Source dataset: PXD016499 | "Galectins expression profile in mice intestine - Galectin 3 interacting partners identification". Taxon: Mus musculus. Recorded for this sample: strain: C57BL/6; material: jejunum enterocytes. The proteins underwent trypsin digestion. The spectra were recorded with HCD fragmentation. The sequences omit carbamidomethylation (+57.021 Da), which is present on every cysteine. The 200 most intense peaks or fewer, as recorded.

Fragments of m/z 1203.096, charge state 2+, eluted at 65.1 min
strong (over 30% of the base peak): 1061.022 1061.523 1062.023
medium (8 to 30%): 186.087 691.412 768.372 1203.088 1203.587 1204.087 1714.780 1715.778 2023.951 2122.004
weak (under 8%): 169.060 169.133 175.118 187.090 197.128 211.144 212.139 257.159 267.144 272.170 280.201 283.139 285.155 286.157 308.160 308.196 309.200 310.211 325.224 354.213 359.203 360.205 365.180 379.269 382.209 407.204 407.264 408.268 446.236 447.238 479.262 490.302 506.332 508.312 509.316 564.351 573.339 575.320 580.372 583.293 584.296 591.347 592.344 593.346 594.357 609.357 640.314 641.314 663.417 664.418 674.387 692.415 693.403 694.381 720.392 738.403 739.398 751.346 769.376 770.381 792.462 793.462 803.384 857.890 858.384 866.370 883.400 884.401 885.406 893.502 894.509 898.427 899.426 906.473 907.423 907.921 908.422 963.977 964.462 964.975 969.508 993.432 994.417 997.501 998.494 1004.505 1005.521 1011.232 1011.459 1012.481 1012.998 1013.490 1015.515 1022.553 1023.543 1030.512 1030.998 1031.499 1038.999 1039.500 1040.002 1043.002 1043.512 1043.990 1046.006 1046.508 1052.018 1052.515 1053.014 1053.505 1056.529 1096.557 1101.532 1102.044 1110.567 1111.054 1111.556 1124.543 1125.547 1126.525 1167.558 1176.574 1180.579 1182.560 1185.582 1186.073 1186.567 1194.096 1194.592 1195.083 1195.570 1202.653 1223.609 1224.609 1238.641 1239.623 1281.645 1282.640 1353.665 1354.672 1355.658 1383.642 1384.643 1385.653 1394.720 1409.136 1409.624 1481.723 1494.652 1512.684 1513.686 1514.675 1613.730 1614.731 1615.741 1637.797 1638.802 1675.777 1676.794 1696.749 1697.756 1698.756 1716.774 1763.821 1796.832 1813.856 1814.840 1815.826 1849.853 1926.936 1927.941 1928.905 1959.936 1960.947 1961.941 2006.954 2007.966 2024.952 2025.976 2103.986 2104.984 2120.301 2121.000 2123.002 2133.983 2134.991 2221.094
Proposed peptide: GQVPPLVTTECVIQDQGHSSPR, 0.99
Modified residues: only the fixed ones
Calculated mass: 2404.1805 Da
Cleavages seen: 20 of 21
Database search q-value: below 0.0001
Residues whose order the peaks leave open: G1-Q2
What each peak is: {"175.118": "y1", "272.170": "y2", "359.203": "y3", "446.236": "y4", "583.293": "y5", "640.314": "y6", "768.372": "y7", "883.400": "y8", "1011.459": "y9", "1124.543": "y10", "1223.609": "y11", "1383.642": "y12", "1512.684": "y13", "1613.730": "y14", "1714.780": "y15", "857.890": "y15(2+)", "1813.856": "y16", "907.423": "y16(2+)", "1926.936": "y17", "963.977": "y17(2+)", "1061.022": "y19(2+)", "186.087": "b2", "285.155": "b3", "382.209": "b4", "479.262": "b5", "592.344": "b6", "691.412": "b7", "792.462": "b8", "893.502": "b9", "1022.553": "b10", "1281.645": "b12", "1394.720": "b13", "751.346": "y7-17", "866.370": "y8-17", "1697.756": "y15-17", "1796.832": "y16-17", "898.427": "y16-18(2+)", "2006.954": "y18-17", "1052.018": "y19-18(2+)", "1102.044": "y20-17(2+)", "169.060": "b2-17", "267.144": "b3-18", "365.180": "b4-17", "575.320": "b6-17", "674.387": "b7-17", "1005.521": "b10-17", "257.159": "a3", "354.213": "a4", "564.351": "a6", "663.417": "a7", "1194.096": "precursor-18(2+)", "1194.592": "precursor-17(2+)", "1203.088": "precursor(2+)", "169.133": "internal VP-28", "197.128": "internal VP", "211.144": "internal PL", "308.196": "internal PPL", "310.211": "internal PLV", "407.264": "internal VPPL", "508.312": "internal PPLVT", "609.357": "internal PPLVTT", "187.090": "b2+i", "286.157": "b3+i", "309.200": "internal PPL+i", "360.205": "y3+i", "408.268": "internal VPPL+i", "447.238": "y4+i", "509.316": "internal PPLVT+i", "584.296": "y5+i", "593.346": "b6+i", "641.314": "y6+i", "664.418": "a7+i", "692.415": "b7+i", "769.376": "y7+i", "770.381": "y7+2i", "793.462": "b8+i", "884.401": "y8+i", "885.406": "y8+2i", "894.509": "b9+i", "907.921": "y16(2+)+i", "908.422": "y16(2+)+2i", "1052.515": "y19-18(2+)+i", "1053.014": "y19-18(2+)+2i", "1061.523": "y19(2+)+i", "1062.023": "y19(2+)+2i", "1125.547": "y10+i", "1195.083": "precursor-17(2+)+i", "1203.587": "precursor(2+)+i", "1204.087": "precursor(2+)+2i", "1224.609": "y11+i", "1282.640": "b12+i", "1384.643": "y12+i", "1385.653": "y12+2i", "1513.686": "y13+i", "1614.731": "y14+i", "1615.741": "y14+2i", "1698.756": "y15-17+i", "1715.778": "y15+i", "1716.774": "y15+2i", "1927.941": "y17+i", "2007.966": "y18-17+i"}